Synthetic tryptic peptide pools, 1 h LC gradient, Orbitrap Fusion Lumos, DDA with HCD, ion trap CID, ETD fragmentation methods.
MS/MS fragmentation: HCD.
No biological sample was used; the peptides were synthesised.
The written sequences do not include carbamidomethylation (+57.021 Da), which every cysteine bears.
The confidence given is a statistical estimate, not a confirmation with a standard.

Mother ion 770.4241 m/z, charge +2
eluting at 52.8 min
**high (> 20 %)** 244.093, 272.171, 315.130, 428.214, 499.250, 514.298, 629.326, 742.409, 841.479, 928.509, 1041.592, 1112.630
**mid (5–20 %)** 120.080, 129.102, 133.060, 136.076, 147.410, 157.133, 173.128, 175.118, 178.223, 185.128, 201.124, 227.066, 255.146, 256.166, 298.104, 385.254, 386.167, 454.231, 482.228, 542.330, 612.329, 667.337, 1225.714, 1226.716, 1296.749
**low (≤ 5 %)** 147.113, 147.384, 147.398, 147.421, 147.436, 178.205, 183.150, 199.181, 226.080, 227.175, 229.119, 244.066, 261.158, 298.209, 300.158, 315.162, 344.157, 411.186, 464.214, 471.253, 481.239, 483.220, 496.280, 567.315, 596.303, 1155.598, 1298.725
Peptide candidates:
1. DQALAISVLDELPR (99%)
PTMs: none; Elemental formula: C67H114N18O23; Precursor error: +2.1 ppm; Bond coverage: 12 of 13; Observed mass: 1538.834 Da; Residues the ladder does not order: D1-Q2
Assignments: b3 315.130; y8 928.509; y10 1112.630; y9 1041.592; b2 244.093; b5 499.250; y6 742.409; b4 428.214; y2 272.171; y7 841.479; y4 514.298; y5 629.326; y11 13C 1226.716; y11 1225.714; y12 1296.749; y1 175.118; internal-AL 185.128; b2-NH3 227.066; y3 385.254; b5-NH3 482.228; internal-IS 201.124; b6 612.329; internal-ALA 256.166; internal-AL-CO 157.133; internal-IS-CO 173.128; b3-NH3 298.104; y2-NH3 255.146; b4-NH3 411.186; b11 1155.598; b2-H2O 226.080; y4-H2O 496.280; b5-H2O 481.239; internal-LD 229.119; internal-LAI 298.209; a5 471.253